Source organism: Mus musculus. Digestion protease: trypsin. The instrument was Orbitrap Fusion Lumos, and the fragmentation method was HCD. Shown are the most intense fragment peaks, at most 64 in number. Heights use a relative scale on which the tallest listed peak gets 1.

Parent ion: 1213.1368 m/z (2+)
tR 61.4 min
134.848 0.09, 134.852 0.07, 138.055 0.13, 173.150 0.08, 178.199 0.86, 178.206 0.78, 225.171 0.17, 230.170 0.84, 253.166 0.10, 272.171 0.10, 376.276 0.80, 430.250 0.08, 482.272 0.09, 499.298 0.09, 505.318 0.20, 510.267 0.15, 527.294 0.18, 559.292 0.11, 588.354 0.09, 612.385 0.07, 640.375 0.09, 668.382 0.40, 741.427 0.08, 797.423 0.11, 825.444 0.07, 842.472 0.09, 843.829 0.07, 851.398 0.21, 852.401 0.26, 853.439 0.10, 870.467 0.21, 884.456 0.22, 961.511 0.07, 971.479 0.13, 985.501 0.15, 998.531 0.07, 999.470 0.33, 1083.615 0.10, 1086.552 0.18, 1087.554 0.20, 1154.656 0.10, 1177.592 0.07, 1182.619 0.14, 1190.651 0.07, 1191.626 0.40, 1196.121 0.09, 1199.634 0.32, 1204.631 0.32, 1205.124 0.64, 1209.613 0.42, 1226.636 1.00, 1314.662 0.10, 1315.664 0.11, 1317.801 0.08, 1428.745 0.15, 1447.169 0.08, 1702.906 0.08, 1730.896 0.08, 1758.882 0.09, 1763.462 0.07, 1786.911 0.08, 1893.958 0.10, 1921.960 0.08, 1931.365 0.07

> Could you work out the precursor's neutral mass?
Applying (m/z − 1.00728) × 2 yields 2424.259 Da.

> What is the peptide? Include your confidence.
1) RIQEITEQLDITTSEYEK(tmt) [very high]

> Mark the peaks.
230.170 is whole tag, 253.166 is b2-NH3+, 376.276 is y1+, 499.298 is a4+, 505.318 is y2+, 510.267 is b4-NH3+, 527.294 is b4+, 612.385 is a5+, 640.375 is b5+, 668.382 is y3+, 741.427 is b6+, 797.423 is y4+, 842.472 is a7+, 853.439 is b7-NH3+, 870.467 is b7+, 884.456 is y5+, 985.501 is y6+, 998.531 is b8+, 1086.552 is y7+, 1087.554 is y7+ isotope, 1182.619 is y8-NH3+, 1199.634 is y8+, 1204.631 is parent-NH3++, 1205.124 is parent-NH3++ isotope, 1209.613 is b10-NH3+, 1226.636 is b10+, 1314.662 is y9+, 1315.664 is y9+ isotope

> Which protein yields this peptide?
60 kDa heat shock protein, mitochondrial (Hspd1, P63038), residues 370 to 387.

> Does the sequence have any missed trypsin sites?
The enzyme failed to cut after R1, giving a count of 1.

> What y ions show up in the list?
y1, y2, y3, y4, y5, y6, y7, y8 and y9.

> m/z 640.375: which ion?
The peak at m/z 640.375 is the ion b5+, which here means the first 5 residues (RIQEI), charge 1+.